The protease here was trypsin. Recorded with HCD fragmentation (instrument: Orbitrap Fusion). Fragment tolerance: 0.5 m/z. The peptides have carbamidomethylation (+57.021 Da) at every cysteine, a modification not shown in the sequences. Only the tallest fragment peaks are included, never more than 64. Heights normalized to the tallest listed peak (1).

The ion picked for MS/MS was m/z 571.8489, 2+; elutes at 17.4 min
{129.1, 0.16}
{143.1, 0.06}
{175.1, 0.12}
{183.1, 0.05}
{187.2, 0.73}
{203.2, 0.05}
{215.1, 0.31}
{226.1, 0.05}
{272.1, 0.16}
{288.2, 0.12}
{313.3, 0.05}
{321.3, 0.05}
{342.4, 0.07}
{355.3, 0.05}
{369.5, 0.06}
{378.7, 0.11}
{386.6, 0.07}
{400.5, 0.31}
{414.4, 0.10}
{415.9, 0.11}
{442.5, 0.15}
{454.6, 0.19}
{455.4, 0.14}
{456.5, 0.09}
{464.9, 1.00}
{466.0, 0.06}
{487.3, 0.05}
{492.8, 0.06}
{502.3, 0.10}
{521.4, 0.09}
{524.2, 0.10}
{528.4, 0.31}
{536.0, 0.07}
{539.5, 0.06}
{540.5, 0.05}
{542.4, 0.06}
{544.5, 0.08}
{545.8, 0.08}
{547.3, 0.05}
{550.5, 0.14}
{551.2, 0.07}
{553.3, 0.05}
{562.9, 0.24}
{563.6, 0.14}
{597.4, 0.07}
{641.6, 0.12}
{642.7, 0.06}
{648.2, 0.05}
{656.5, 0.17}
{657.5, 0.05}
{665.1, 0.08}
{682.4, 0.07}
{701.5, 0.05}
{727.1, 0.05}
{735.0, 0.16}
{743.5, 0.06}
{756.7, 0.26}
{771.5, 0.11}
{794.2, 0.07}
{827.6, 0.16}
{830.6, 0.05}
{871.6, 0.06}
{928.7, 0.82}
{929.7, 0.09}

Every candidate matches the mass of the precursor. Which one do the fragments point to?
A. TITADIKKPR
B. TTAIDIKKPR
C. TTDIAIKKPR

Best fit: A
How many b and y ions does each candidate match? 17 for A, 13 for B and 11 for C.

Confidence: 0.99
Peak labels:
- 175.1: y1
- 272.1: y2
- 400.5: y3
- 528.4: y4
- 641.6: y5
- 321.3: y5++
- 756.7: y6
- 827.6: y7
- 414.4: y7++
- 928.7: y8
- 464.9: y8++
- 521.4: y9++
- 215.1: b2
- 502.3: b5
- 743.5: b7
- 871.6: b8
- 369.5: b4-H2O
- 597.4: b6-H2O
- 187.2: a2
- 288.2: a3
- 562.9: parent-H2O++
- 642.7: y5 13C
- 929.7: y8 13C